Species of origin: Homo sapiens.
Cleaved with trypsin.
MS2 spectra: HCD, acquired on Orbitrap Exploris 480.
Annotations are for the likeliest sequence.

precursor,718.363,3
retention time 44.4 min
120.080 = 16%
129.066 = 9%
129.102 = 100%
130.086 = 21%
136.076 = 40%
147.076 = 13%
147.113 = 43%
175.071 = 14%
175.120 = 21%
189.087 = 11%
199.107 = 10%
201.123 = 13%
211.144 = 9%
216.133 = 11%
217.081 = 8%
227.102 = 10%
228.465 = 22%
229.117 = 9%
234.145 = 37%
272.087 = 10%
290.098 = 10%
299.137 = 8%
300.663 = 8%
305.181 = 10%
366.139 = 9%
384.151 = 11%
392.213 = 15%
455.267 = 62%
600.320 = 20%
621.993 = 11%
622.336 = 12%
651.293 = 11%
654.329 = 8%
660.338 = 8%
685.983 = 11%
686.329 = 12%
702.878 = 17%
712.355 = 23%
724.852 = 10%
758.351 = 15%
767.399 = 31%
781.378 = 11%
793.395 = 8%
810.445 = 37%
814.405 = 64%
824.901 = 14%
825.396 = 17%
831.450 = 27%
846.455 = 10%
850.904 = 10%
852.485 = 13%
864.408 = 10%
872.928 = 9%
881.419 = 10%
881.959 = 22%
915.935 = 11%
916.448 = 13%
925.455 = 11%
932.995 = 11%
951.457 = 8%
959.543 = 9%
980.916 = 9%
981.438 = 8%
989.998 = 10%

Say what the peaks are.
y_1 +K at 147.113 | y_2 +S at 234.145 | y_3 +A at 305.181 | y_4 +S at 392.213 | y_8 at 852.485 | y_13 2+ at 702.878 | y_14 2+ +E at 767.399 | y_15 2+ +K at 831.450 | y_16 2+ +T at 881.959 | y_18 2+ +DT at 989.998 | y_18 3+ at 660.338 | b_2 +SS at 175.071 | b_3 +D at 290.098 | b_12 2+ at 651.293 | b_14 2+ +FI at 781.378 | b_15 2+ +S at 824.901 | b_16 2+ +I at 881.419 | y_1-H2O at 129.102 | y_1-NH3 at 130.086 | y_2-H2O at 216.133 | b_3-H2O at 272.087 | b_16-NH3 2+ at 872.928 | b_17-H2O 2+ at 915.935 | b_17-NH3 2+ at 916.448 | b_18-H2O 2+ at 951.457 | a_2 at 147.076 | prec-H2O 3+ at 712.355 | F immonium at 120.080 | b_15 2+ isotope at 825.396

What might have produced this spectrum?
SSDTTKESRPPDFISISASK (confidence 99%)